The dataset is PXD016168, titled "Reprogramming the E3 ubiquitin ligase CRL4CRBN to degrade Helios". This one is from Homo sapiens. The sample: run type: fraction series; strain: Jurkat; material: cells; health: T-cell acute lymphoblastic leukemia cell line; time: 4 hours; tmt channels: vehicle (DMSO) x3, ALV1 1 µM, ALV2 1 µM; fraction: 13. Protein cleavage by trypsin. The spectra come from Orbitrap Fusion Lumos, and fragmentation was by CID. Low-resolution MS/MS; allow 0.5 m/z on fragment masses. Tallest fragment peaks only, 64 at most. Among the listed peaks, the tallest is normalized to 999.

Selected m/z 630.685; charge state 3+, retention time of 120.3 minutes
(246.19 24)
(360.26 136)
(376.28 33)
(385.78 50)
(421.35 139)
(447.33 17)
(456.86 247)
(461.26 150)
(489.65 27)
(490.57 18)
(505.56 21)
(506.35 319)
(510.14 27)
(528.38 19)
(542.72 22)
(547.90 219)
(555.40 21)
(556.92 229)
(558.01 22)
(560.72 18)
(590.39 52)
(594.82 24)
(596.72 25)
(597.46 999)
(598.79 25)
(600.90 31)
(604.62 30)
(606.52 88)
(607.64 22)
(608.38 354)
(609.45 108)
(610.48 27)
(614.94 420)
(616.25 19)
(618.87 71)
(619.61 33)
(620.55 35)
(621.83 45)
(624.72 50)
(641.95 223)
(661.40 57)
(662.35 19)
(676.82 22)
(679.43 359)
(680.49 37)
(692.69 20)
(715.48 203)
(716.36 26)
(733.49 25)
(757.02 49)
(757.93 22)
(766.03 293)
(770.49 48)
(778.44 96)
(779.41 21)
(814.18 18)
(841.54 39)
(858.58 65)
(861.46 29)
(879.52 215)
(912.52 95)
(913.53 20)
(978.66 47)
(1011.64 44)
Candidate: [TMT6plex]-LAGAGGGGAAVTVAFTNAR
Confidence in the match: 0.99
Modified residues: a TMT 6/10/11-plex tag on the N-terminus | Molecular formula: C79[13C]4H137N24[15N]O25 | Calculated monoisotopic mass: 1889.0322 Da | Intensity explained: 75% | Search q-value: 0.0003 | Protein's organism: Homo sapiens
What each peak is: 597.46 = b13-H2O²⁺, 679.43 = y6, 608.38 = y5, 506.35 = b11²⁺, 456.86 = b10²⁺, 556.92 = b12²⁺, 641.95 = b14²⁺, 547.90 = b12-H2O²⁺, 879.52 = y8, 715.48 = b15²⁺, 461.26 = y4, 421.35 = b9²⁺, 360.26 = y3, 609.45 = y5 M+1, 778.44 = y7, 912.52 = b10, 606.52 = b13²⁺, 858.58 = b18²⁺, 661.40 = y6-H2O, 590.39 = y5-H2O, 757.02 = b16-H2O²⁺, 770.49 = b8, 978.66 = y9, 1011.64 = b11, 841.54 = b9, 680.49 = y6 M+1, 861.46 = y8-H2O, 246.19 = y2, 779.41 = y7 M+1, 913.53 = b10 M+1, 662.35 = y6-H2O M+1